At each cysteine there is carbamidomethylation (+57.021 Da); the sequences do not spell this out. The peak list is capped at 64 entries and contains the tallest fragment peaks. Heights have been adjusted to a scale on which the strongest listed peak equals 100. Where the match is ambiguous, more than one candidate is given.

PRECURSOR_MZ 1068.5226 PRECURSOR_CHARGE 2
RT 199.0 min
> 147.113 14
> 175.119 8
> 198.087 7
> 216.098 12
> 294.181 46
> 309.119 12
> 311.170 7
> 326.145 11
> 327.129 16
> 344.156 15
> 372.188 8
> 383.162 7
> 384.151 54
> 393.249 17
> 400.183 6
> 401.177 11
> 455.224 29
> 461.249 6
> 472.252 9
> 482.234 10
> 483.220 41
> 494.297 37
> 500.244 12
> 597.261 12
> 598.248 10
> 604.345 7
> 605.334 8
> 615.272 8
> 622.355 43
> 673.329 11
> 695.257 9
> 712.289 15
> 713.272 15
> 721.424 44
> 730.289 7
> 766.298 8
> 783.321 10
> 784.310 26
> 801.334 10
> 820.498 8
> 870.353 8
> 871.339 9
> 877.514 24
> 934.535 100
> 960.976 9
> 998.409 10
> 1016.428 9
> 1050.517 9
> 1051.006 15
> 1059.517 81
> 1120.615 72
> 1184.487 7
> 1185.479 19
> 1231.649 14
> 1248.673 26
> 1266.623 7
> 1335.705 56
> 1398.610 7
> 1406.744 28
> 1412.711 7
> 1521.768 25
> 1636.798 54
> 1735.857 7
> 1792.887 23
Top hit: QSQGVDDASQWGGVVQTVFK (confidence 99%)
Elemental formula: C93H142N26O32 | Calculated mass: 2135.0283 Da | Precursor error: +1.1 ppm | Explained intensity: 88% | Cleavages seen: 18 of 19 | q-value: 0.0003 | Peptide ends: one end was not made by the enzyme
Peak identities: {"y1": 147.113, "y2": 294.181, "y3": 393.249, "y4": 494.297, "y5": 622.355, "y6": 721.424, "y7": 820.498, "y8": 877.514, "y9": 934.535, "y10": 1120.615, "y11": 1248.673, "y12": 1335.705, "y13": 1406.744, "y14": 1521.768, "y15": 1636.798, "y16": 1735.857, "y17": 1792.887, "y18 2+": 960.976, "b2": 216.098, "b3": 344.156, "b4": 401.177, "b5": 500.244, "b6": 615.272, "b8": 801.334, "b10": 1016.428, "y5-H2O": 604.345, "y5-NH3": 605.334, "y11-NH3": 1231.649, "b2-H2O": 198.087, "b3-H2O": 326.145, "b3-NH3": 327.129, "b4-NH3": 384.151, "b5-H2O": 482.234, "b5-NH3": 483.220, "b6-H2O": 597.261, "b6-NH3": 598.248, "b7-H2O": 712.289, "b7-NH3": 713.272, "b8-H2O": 783.321, "b8-NH3": 784.310, "b9-H2O": 870.353, "b9-NH3": 871.339, "b10-H2O": 998.409, "b11-H2O": 1184.487, "b11-NH3": 1185.479, "a5": 472.252, "prec-H2O 2+": 1059.517, "int SQGV": 372.188, "int QGVD": 400.183}

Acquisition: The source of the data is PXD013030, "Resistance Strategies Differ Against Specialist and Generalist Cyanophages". Experimental condition: organism: Synechococcus; treatment: cyanophage infection. The digestion used trypsin. Precursors were fragmented using HCD; instrument: Q Exactive.